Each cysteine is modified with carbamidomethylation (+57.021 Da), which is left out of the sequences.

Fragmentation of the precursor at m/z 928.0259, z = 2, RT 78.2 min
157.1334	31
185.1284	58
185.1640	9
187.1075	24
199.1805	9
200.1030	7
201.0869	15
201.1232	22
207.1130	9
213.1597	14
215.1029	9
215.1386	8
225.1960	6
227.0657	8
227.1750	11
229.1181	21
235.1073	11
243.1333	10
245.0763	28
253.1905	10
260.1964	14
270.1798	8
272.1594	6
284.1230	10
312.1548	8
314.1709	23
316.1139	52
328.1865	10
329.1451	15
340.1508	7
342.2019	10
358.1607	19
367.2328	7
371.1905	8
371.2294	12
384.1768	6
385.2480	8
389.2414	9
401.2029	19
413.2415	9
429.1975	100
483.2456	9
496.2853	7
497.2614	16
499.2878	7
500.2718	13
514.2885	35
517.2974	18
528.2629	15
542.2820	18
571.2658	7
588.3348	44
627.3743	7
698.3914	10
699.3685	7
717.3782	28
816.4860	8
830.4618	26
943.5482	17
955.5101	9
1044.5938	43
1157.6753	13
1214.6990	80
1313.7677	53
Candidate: LAEDIVGLTLLEAQELK (0.99)
Modified residues: none; Chemical formula: C83H143N19O28; Theoretical neutral mass: 1854.0350 Da; Error: +1.2 ppm; Intensity explained: 82%; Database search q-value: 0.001; Measured neutral mass: 1854.037 Da; Stretches of unproven order: L1-A2, L16-K17
Assignments: y2 (260.20), y3 (389.24), y4 (517.30), y5 (588.33), y6 (717.38), y7 (830.46), y8 (943.55), y9 (1044.59), y10 (1157.68), y11 (1214.70), y12 (1313.77), b2 (185.13), b3 (314.17), b4 (429.20), b5 (542.28), y3-H2O (371.23), y4-H2O (499.29), y4-NH3 (500.27), y6-H2O (699.37), y9-NH3^2 (514.29), a2 (157.13), a4 (401.20), IV-CO internal (185.16), LL-CO internal (199.18), AQ internal (200.10), AE internal (201.09), DI-CO internal (201.12), IV internal (213.16), LT internal (215.14), ED-H2O internal (227.07), LL internal (227.18), DI internal (229.12), LE internal (243.13), ED internal (245.08), IVG internal (270.18), GLT internal (272.16), AED internal (316.11), DIV internal (328.19), EAQ internal (329.15), EDI-H2O internal (340.15), EDI internal (358.16), QEL internal (371.19)

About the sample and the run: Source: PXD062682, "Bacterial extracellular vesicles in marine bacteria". Sample conditions: organism: marine metagenome; setting: surface seawater, about 6 m depth, South Pacific Ocean. Protease used: trypsin. Fragmentation by HCD; spectra measured on Q Exactive HF.